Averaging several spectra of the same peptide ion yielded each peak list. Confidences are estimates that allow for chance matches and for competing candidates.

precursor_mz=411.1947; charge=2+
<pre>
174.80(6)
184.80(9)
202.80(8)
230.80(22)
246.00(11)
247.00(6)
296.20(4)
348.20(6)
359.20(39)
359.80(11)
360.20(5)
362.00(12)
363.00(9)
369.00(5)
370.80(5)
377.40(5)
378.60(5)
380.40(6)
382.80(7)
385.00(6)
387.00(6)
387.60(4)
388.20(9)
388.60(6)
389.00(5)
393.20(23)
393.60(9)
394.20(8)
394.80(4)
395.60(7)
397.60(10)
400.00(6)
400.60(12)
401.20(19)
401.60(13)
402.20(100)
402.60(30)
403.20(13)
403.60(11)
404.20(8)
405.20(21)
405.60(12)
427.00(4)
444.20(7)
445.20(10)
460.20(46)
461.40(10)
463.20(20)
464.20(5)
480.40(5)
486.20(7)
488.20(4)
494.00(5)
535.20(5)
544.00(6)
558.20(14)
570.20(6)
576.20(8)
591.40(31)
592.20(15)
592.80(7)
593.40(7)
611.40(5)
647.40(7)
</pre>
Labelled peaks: parent-H2O++ at 402.20 | y4 at 460.20 | y3 at 359.20 | y5 at 591.40 | b2 or y4++ at 230.80 | b4 at 463.20 | b5-H2O at 558.20 | b3 at 362.00 | y2 at 246.00 | b4-H2O at 445.20 | y4 iso1 at 461.40 | b5 at 576.20 | b4 iso1 at 464.20
Candidate: DDMTIAR
Est. probability: 95%
Elemental formula: C32H56N10O13S; Calculated monoisotopic mass: 820.3749 Da; Backbone bonds with an ion: 4 of 6; Residues whose order the peaks leave open: A6-R7

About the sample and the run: The biological source of the sample is Danio rerio. Fragmentation = CID. Fragment masses are of low resolution, good to about 0.5 m/z.